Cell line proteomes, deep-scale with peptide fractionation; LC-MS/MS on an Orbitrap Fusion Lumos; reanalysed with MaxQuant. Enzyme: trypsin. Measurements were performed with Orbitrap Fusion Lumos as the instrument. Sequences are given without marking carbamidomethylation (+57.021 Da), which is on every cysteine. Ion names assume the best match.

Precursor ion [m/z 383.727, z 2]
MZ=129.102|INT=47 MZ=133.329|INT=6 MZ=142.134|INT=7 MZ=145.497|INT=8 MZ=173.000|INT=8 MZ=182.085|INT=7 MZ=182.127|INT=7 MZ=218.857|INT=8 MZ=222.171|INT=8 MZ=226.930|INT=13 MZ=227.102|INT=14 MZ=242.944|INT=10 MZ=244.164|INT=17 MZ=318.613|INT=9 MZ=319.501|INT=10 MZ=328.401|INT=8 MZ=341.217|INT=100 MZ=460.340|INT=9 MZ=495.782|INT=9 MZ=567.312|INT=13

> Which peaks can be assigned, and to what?
244.164 = y2 +PK; 341.217 = y3 +P; 567.312 = y5 +PE; 129.102 = y1-H2O; 182.127 = b2-H2O; 227.102 = int PE

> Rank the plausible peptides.
KAPEPPK
Confidence: 90%

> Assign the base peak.
Ion: y3. m/z: 341.217. Corresponds to the last 3 residues (PPK), charge 1+.

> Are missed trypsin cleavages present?
missed=1; after K1.